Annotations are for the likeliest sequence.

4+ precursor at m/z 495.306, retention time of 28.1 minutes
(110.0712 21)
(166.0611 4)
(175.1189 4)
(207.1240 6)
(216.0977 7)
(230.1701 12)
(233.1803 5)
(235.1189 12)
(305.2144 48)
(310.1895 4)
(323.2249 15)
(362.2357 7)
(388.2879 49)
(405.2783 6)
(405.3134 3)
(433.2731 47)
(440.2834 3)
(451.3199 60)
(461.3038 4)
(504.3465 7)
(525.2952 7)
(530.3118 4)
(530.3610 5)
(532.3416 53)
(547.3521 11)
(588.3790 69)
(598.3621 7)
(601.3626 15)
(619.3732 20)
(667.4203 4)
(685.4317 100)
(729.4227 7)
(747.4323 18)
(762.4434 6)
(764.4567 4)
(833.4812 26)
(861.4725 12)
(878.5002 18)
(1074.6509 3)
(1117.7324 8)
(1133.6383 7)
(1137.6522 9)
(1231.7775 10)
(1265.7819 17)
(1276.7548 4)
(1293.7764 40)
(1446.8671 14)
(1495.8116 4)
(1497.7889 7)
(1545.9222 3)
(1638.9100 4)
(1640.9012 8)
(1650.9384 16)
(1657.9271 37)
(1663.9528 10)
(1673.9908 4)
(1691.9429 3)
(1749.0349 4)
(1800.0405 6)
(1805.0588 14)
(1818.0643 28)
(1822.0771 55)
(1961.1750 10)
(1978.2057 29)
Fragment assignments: y1 +K(tmtpro) (451.3199), y2 +H (588.3790), y3 +P (685.4317), y4 +K(tmtpro) (1117.7324), y5 +N (1231.7775), y7 +SQ (1446.8671), y8 +V (1545.9222), b1 +(tmtpro)-G (362.2357), b2 +A (433.2731), b3 +V (532.3416), b4 +S (619.3732), b5 +Q (747.4323), b6 +N (861.4725), b7 +K(tmtpro) (1293.7764), y3-H2O (667.4203), b4-H2O (601.3626), b5-H2O (729.4227), b7-NH3 (1276.7548), a2 (405.2783), a3 (504.3465), a6 (833.4812), a7 (1265.7819), parent (1978.2057), internal-PH-CO (207.1240), internal-SQ (216.0977), internal-PH (235.1189), internal-K(tmtpro)P (530.3610), internal-NK(tmtpro) (547.3521), internal-SQNK(tmtpro) (762.4434), imm H (110.0712), intact tag (305.2144)
Top candidate: (tmtpro)-GAVSQNK(tmtpro)PHK(tmtpro)
Chance of being right: 99%
Mods: a TMTpro tag on the N-terminus, a TMTpro tag on K7 and a TMTpro tag on K10
Molecular formula: C69[13C]21H151N19[15N]6O23
Explained intensity: 65%
Bond coverage: 9 of 9
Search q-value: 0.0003
Protein: Elongin-A (Eloa, Q63187)
Species: Rattus norvegicus
Neutral mass: 1977.195 Da

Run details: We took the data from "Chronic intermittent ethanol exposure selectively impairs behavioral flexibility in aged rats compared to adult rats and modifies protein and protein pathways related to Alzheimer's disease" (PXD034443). Biological source: Rattus norvegicus. The sample: material: hippocampus; time: young adult (8 weeks old at start); tmt mix: ethanol gavage and water gavage rats; fraction: 15. The proteins underwent trypsin digestion. Spectra from Q Exactive HF.